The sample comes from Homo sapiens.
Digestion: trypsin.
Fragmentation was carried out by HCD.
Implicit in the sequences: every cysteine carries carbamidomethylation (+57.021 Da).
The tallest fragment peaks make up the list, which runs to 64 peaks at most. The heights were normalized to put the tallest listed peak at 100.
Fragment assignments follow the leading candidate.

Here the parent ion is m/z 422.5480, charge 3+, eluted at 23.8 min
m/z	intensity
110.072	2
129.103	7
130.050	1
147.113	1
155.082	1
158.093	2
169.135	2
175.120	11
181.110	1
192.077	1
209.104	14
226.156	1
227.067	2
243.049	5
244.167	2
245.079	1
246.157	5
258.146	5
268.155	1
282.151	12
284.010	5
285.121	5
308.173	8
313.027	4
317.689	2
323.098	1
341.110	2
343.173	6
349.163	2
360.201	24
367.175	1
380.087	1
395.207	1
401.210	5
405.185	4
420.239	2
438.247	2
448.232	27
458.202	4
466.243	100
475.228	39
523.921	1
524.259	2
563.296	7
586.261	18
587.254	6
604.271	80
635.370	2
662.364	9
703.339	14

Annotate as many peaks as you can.
466.243 = b5, 604.271 = y5, 475.228 = y4, 448.232 = b5-H2O, 360.201 = y3, 586.261 = y5-H2O, 209.104 = b2, 703.339 = y6, 282.151 = b6++, 175.120 = y1, 662.364 = b7, 308.173 = b3, 563.296 = b6, 343.173 = y3-NH3, 258.146 = int VTG, 246.157 = y2, 458.202 = y4-NH3, 438.247 = a5, 158.093 = y1-NH3, 227.067 = int ED-H2O, 110.072 = imm. H, 395.207 = int HVTG, 155.082 = int GP, 245.079 = int ED, 181.110 = a2

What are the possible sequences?
AHVTGPVEDNAR [confident, 99%]